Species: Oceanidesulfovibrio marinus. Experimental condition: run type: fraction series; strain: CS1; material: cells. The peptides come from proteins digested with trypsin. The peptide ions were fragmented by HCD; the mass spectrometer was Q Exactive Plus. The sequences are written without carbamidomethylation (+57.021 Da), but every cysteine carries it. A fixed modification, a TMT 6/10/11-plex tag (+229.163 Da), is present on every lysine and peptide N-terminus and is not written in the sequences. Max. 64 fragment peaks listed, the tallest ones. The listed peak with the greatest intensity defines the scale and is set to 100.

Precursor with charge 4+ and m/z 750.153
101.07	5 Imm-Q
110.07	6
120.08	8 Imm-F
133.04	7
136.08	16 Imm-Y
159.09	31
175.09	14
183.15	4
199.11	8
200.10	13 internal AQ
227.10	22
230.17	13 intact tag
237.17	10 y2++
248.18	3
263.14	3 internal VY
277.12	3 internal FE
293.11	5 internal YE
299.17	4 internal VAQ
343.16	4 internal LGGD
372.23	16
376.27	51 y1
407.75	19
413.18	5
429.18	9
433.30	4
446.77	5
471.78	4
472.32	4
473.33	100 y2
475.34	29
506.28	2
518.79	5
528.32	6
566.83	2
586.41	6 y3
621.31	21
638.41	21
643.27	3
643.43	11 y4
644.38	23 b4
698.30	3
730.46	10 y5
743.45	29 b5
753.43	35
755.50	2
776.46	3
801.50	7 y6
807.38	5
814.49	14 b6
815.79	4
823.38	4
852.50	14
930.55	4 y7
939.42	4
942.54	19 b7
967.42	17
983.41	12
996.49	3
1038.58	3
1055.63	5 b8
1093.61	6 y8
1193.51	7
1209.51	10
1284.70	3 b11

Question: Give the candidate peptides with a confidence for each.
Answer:
  ALTEVAQLGGDFETGSVYEASGLPK [0.99]

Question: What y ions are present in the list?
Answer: y1, y2, y3, y4, y5, y6, y7 and y8.

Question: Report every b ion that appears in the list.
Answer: b4, b5, b6, b7, b8 and b11.